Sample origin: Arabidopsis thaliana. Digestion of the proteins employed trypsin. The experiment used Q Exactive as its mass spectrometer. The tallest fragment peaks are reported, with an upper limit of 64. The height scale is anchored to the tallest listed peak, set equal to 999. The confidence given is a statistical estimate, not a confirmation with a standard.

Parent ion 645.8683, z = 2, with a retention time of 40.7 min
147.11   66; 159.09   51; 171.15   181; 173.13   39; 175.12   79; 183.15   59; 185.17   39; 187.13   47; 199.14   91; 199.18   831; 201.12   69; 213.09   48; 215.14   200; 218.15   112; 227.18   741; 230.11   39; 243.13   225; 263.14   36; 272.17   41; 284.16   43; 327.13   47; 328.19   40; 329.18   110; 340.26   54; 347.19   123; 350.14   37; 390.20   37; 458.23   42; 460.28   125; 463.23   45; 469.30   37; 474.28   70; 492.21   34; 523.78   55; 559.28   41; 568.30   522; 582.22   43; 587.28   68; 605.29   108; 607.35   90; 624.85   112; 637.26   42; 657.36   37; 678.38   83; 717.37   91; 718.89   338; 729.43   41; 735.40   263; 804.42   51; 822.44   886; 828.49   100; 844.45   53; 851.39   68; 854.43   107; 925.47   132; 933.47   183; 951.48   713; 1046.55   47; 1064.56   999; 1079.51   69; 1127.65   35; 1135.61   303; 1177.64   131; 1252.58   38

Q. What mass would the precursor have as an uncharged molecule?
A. 1289.722 Da, which is the difference m/z − 1.00728 multiplied by 2.

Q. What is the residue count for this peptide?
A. A total of 12 residues.

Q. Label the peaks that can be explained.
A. 147.11: y(1), 218.15: y(2), 347.19: y(3), 460.28: y(4), 607.35: y(5), 678.38: y(6), 735.40: y(7), 822.44: y(8), 951.48: y(9), 1064.56: y(10), 1177.64: y(11), 227.18: b(2), 340.26: b(3), 469.30: b(4), 201.12: y(2)-NH3, 329.18: y(3)-H2O, 804.42: y(8)-H2O, 933.47: y(9)-H2O, 1046.55: y(10)-H2O, 523.78: y(10)-H2O++, 199.18: a(2), 215.14: internal-LE-CO, 243.13: internal-LE, 390.20: internal-FIE

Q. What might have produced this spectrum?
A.
- LLLESGAFIEAK [99%]